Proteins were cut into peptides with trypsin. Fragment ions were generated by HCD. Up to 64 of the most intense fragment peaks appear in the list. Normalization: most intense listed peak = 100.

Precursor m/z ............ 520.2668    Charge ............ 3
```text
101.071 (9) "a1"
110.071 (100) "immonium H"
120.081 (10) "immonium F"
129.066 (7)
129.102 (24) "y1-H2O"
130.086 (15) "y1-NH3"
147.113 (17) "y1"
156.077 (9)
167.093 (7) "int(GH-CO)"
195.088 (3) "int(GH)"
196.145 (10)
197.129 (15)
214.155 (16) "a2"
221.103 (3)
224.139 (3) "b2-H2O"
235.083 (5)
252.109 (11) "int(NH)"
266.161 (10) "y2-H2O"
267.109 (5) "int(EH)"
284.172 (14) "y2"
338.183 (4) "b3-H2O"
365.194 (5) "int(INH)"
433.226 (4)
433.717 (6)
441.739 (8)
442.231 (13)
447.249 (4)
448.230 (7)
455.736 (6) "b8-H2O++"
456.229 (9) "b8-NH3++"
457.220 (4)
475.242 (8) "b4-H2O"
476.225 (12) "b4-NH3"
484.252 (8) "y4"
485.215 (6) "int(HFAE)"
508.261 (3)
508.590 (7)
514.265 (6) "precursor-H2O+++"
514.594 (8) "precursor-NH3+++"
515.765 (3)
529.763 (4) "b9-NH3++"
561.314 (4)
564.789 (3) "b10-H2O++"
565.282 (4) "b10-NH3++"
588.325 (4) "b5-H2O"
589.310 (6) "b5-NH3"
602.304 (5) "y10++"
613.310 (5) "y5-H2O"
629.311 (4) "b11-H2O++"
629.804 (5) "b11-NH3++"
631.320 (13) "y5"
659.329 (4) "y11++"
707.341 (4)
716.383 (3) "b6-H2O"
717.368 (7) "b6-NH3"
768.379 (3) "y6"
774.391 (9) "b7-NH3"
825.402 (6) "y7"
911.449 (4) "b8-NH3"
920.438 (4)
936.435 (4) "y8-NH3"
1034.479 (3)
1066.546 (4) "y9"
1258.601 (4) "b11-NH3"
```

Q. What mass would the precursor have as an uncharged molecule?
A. 1557.779 Da. Working: subtract the proton mass 1.00728 from the m/z, then multiply by 3.

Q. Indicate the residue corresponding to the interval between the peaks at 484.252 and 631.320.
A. The separation is 147.068, consistent with phenylalanine (F) at residue mass 147.068.

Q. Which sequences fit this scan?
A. QINHLQGHFAEHK
How sure: secure